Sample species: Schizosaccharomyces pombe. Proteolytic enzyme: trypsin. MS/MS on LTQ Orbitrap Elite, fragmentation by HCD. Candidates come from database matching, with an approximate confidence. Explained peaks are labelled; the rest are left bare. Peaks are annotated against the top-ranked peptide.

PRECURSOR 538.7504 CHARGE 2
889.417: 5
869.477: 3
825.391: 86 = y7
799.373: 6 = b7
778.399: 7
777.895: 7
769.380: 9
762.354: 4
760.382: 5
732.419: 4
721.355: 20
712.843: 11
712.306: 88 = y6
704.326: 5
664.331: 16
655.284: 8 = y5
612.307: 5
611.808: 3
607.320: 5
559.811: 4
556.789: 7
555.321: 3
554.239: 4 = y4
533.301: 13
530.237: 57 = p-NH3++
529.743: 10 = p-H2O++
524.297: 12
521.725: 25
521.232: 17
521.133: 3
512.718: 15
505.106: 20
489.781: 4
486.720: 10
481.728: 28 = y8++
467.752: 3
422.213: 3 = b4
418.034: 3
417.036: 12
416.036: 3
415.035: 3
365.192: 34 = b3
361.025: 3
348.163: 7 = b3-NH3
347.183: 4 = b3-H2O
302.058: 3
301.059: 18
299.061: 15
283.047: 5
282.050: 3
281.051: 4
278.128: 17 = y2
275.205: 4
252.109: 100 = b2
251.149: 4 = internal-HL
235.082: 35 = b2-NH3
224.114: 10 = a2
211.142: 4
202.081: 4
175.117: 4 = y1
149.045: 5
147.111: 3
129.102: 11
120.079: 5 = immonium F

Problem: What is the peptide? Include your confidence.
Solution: NHLGTFECR
Confidence: firm, 99%